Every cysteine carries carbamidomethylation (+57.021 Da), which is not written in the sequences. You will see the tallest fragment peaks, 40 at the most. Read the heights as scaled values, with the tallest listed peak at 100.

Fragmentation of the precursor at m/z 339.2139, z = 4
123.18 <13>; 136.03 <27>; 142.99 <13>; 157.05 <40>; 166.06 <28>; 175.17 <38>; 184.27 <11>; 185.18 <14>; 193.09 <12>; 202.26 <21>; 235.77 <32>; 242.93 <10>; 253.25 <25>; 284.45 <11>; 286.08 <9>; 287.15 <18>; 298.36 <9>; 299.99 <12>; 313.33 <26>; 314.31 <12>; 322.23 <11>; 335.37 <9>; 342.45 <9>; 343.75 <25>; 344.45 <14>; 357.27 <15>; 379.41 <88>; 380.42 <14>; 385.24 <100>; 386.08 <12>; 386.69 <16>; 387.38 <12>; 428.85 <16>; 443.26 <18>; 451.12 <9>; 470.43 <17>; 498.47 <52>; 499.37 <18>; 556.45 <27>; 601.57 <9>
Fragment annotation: 175.17 y1+ | 343.75 y5++ | 379.41 y6++ | 428.85 y7++ | 385.24 b3+ | 498.47 b4+ | 157.05 y1-H2O+ | 443.26 y3-NH3+ | 357.27 a3+ | 253.25 b2-NH3+ or y6+++ | 386.08 b3+ iso1 | 499.37 b4+ iso1
Ranking:
- IRDLVALLERR 99%
Modified residues: none
Theoretical neutral mass: 1352.8252 Da
Precursor error: +0.9 ppm
Intensity explained: 51%
Bonds covered: 5 of 10
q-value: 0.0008
Residues whose order the peaks leave open: I1-D3, L7-R10

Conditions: Taxon: Methylorubrum extorquens PA1. The sample: strain: PA1; material: bacterial cells. Proteins were cut into peptides with trypsin. MS2 spectra: HCD, acquired on Orbitrap Fusion. The fragment scans are low resolution (about ±0.5 m/z).